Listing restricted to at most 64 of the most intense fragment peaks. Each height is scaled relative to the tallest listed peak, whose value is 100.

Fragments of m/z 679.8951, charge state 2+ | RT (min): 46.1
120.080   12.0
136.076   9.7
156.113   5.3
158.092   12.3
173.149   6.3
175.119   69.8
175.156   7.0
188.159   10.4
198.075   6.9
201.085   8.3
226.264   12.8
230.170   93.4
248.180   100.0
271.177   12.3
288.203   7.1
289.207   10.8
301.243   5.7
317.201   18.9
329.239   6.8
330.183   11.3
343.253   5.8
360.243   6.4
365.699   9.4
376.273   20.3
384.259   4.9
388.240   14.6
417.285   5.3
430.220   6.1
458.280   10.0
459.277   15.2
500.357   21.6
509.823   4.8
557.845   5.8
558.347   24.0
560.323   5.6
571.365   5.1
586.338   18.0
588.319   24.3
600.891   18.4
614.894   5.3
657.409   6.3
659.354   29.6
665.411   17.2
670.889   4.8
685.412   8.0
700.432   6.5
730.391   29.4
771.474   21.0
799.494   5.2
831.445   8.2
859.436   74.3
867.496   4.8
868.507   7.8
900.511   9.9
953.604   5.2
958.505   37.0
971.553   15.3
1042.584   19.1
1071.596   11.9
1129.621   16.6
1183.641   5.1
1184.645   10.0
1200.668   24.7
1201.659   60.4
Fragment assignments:
175.12 y1
288.20 y2
500.36 y4
700.43 y6
771.47 y7
900.51 y8
971.55 y9
1042.58 y10
317.20 b1
388.24 b2
459.28 b3
588.32 b4
659.35 b5
730.39 b6
859.44 b7
958.51 b8
1071.60 b9
158.09 y1-NH3
271.18 y2-NH3
384.26 y3-NH3
289.21 a1
360.24 a2
560.32 a4
831.45 a7
670.89 prec-H2O 2+
201.09 AE internal
230.17 whole tag
Peptide call: [+229.1629]-SAAEAAEVILR
Match confidence: 99%
Modifications: a TMT 6/10/11-plex tag on the N-terminus
Theoretical neutral mass: 1357.7768 Da
Intensity explained: 54%
Backbone bonds with an ion: 10 of 10
Protein match: T-complex protein 1 subunit beta (CCT2, P78371)
Residues: 506-516
Observed mass: 1357.776 Da
Specificity: one end was not made by the enzyme
Order not fixed by the main ion series: none

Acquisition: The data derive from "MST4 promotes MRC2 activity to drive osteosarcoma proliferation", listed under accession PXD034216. The sample was sourced from Homo sapiens. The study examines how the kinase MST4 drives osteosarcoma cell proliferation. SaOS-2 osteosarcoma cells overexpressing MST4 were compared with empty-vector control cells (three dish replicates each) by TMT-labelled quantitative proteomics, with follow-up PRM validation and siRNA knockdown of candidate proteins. The sample: strain: SaOS-2; material: osteosarcoma cells; tmt mix: MST4 overexpression and empty vector control, three replicates each. The proteins had been digested by trypsin. Setup: Orbitrap Fusion, HCD.